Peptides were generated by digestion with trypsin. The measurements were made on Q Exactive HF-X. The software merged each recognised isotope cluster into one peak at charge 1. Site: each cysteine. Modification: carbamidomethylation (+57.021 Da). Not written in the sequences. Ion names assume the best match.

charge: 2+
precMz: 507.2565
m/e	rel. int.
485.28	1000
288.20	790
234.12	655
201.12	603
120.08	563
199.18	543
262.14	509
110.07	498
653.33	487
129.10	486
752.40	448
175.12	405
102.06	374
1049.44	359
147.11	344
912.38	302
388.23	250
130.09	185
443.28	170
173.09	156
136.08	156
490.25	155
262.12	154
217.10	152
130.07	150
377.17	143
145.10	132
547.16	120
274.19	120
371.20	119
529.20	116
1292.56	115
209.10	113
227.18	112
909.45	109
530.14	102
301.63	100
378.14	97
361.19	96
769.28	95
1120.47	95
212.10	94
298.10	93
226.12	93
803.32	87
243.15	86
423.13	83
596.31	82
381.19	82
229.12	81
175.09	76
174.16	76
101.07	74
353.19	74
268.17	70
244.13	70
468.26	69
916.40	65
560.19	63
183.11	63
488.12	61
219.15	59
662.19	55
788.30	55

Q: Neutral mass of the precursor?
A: Multiplying (m/z − 1.00728) by 2 gives a neutral mass of 1012.498 Da.

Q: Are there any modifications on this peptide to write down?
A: Modifications to report: none.

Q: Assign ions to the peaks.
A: 288.20: y_2; 234.12: a_2; 120.08: imm. F; 653.33: y_5; 752.40: y_6; 175.12: y_1; 136.08: imm. Y; 262.12: b_2; 361.19: b_3

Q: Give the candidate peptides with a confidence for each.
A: NFVSYDIR (90%)